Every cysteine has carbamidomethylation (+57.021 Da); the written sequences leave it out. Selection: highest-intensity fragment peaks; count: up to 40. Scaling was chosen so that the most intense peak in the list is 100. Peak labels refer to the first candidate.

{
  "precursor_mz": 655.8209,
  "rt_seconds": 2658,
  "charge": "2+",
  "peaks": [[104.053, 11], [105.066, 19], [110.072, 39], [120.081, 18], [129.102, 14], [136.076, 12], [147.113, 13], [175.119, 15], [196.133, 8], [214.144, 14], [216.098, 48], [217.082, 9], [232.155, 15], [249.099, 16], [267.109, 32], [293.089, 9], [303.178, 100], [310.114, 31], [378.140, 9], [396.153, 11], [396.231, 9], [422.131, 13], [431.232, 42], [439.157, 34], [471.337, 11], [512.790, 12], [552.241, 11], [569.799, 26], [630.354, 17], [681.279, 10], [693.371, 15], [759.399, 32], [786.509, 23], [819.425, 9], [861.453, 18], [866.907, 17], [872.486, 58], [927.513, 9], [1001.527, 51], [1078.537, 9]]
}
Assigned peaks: y1 at 175.12, y2 at 303.18, y5 at 630.35, y6 at 759.40, y7 at 872.49, y8 at 1001.53, y9++ at 569.80, b2 at 310.11, b3 at 439.16, b4 at 552.24, b5 at 681.28, int(HE-H2O) at 249.10, int(HE) at 267.11, imm(H) at 110.07
Suggested sequence: (+43.01)-EHEIEVIDQR
Match probability: 0.99
Modified residues: carbamylation on the N-terminus
Calculated monoisotopic mass: 1309.6262 Da
From protein: YEATS domain-containing protein 2 (YEATS2, Q9ULM3)
Taxon: Homo sapiens
Order not shown by the fragments: V6-D8

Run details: This sample is of Homo sapiens origin. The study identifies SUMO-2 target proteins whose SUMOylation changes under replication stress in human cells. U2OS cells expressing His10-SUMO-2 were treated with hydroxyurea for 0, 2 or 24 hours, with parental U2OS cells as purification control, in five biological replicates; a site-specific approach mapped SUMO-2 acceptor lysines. Recorded for this sample: strain: U2OS; treatment: hydroxyurea; time: 24 h; extract: His10-SUMO-2 conjugate purification (denaturing). Proteolysis was carried out with trypsin. Fragmentation technique: HCD.